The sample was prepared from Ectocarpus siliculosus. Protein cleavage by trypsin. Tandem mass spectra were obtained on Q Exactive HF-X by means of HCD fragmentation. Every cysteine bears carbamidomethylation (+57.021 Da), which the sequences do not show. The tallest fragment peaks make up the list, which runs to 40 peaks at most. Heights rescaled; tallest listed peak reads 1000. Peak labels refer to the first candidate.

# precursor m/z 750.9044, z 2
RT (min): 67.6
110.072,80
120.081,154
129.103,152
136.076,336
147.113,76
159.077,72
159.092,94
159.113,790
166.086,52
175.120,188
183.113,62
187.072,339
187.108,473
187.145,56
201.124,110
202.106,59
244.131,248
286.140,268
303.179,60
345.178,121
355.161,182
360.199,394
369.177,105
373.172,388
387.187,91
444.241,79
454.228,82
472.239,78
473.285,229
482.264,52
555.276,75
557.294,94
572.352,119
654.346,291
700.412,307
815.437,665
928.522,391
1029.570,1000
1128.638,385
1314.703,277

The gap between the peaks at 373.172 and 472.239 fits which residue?
The gap equals 99.067 and corresponds to valine (V), which has a residue mass of 99.068.

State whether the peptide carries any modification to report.
Nope.

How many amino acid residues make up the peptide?
15 residues.

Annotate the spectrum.
175.120 is y1, 303.179 is y3, 360.199 is y4, 473.285 is y5, 572.352 is y6, 700.412 is y7, 815.437 is y8, 928.522 is y9, 1029.570 is y10, 1128.638 is y11, 1314.703 is y13, 187.108 is b2, 244.131 is b3, 373.172 is b4, 472.239 is b5, 355.161 is b4-H2O, 454.228 is b5-H2O, 555.276 is b6-H2O, 159.113 is a2, 345.178 is a4, 159.077 is GE-CO internal, 183.113 is VT-H2O internal, 187.072 is GE internal, 201.124 is VT internal, 286.140 is VGE internal, 387.187 is GEVT internal

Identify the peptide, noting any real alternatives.
SVGEVTIDQVIGGAR
Reliability: very strong

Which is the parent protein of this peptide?
Citrate synthase (Esi_0292_0040, D8LKC6), residues 55 to 69.

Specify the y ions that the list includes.
y1, y3, y4, y5, y6, y7, y8, y9, y10, y11 and y13.